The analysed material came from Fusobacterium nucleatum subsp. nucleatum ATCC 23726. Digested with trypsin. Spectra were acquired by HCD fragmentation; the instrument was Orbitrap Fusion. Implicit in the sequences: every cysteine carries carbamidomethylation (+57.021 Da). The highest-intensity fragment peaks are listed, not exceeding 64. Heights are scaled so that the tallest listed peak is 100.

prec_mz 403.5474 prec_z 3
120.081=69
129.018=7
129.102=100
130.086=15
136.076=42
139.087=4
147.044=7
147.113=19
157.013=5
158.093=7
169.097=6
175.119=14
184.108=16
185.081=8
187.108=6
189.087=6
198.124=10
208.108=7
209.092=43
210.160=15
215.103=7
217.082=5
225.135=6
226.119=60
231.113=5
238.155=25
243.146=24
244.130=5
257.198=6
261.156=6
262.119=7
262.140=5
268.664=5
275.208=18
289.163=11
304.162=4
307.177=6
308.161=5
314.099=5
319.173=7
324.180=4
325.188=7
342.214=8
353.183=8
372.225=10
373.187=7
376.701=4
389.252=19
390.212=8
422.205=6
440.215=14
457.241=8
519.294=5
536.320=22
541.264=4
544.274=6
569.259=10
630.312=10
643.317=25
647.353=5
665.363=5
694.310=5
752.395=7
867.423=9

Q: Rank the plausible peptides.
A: NKVDSEFNKK [99%]

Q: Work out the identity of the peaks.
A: 147.113 y1, 275.208 y2, 389.252 y3, 536.320 y4, 268.664 y4 2+, 665.363 y5, 752.395 y6, 376.701 y6 2+, 867.423 y7, 243.146 b2, 342.214 b3, 457.241 b4, 544.274 b5, 129.102 y1-H2O, 130.086 y1-NH3, 257.198 y2-H2O, 372.225 y3-NH3, 519.294 y4-NH3, 647.353 y5-H2O, 324.180 y5-H2O 2+, 225.135 b2-H2O, 226.119 b2-NH3, 325.188 b3-NH3, 440.215 b4-NH3, 187.108 VD-CO internal, 189.087 SE-CO internal, 215.103 VD internal, 217.082 SE internal, 262.119 FN internal, 390.212 FNK internal, 120.081 Imm-F